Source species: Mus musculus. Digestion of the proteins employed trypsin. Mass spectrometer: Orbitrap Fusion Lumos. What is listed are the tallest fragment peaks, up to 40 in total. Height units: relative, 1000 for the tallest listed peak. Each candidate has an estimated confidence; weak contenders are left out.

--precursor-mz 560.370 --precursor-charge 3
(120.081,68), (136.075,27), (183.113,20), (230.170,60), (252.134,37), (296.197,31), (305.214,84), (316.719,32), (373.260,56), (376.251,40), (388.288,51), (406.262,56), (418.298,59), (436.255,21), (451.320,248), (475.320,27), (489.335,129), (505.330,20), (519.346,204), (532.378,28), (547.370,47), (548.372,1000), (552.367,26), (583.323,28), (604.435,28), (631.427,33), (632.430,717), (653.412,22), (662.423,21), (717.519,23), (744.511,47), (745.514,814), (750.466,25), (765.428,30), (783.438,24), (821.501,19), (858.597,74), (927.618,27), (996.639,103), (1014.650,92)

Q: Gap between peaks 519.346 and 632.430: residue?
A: The gap comes to 113.084. The residue that fits is leucine or isoleucine (L/I), residue mass 113.084.

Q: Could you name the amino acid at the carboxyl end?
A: Lysine, written K.

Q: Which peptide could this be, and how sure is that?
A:
  [+304.2071]-TLLLLSSVPK[+304.2071] (confidence 0.99)

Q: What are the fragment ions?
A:
548.372 → y2
745.514 → b4
632.430 → b3
451.320 → y1
519.346 → b2
1014.650 → b7-H2O
305.214 → cleaved tag
858.597 → b5
406.262 → b1
604.435 → a3
927.618 → b6-H2O
717.519 → a4
821.501 → y5

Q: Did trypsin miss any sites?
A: None present.

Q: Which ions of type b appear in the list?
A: b1, b2, b3, b4 and b5.

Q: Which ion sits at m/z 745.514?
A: Identity of m/z 745.514: b4 - the first 4 residues (TLLL), charge 1+.